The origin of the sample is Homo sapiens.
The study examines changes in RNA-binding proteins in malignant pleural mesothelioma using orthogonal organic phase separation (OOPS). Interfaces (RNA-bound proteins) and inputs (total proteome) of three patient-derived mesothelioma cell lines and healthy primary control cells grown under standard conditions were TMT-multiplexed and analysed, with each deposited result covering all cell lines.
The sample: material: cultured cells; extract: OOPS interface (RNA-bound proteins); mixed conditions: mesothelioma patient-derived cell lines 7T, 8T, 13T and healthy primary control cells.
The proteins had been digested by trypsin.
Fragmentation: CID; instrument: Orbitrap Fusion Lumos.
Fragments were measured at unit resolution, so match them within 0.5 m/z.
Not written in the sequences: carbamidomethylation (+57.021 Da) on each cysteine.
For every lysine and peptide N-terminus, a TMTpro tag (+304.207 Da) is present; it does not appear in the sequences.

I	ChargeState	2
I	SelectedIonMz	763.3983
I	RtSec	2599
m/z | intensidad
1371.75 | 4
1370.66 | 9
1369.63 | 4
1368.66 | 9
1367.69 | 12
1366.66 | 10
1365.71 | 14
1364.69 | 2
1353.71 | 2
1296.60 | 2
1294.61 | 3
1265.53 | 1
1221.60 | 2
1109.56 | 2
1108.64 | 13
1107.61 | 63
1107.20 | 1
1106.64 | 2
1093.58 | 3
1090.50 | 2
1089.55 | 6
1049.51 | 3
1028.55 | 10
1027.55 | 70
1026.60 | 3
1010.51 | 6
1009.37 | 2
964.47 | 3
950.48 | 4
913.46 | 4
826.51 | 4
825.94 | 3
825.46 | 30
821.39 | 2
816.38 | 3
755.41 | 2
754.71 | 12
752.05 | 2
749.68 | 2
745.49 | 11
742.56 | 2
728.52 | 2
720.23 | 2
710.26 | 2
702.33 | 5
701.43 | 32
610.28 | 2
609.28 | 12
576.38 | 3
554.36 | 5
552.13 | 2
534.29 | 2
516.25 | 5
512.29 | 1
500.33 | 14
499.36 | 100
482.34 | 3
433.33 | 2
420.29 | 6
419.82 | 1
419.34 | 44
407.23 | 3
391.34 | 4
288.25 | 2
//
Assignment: NPPPN(deam)SDPNLR [99%]
Modifications: deamidation on N5
Chemical formula: C59[13C]7H105N17[15N]2O22
Calculated monoisotopic mass: 1524.7857 Da
Explained intensity: 72%
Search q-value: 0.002
Neutral mass: 1524.782 Da
Order taken from the database: S6-D7, P8-N9, L10-R11
Peak labels: 288.25 = y2, 391.34 = a1, 419.34 = b1, 482.34 = y4-NH3, 499.36 = y4, 500.33 = y4 13C, 516.25 = b2, 554.36 = y10^2, 701.43 = y6, 702.33 = y6 13C, 754.71 = precursor-H2O^2, 816.38 = y7, 825.46 = b5, 913.46 = y8, 1027.55 = b7, 1028.55 = b7 13C, 1089.55 = y10-H2O, 1106.64 = b8-H2O, 1107.61 = y10, 1108.64 = y10 13C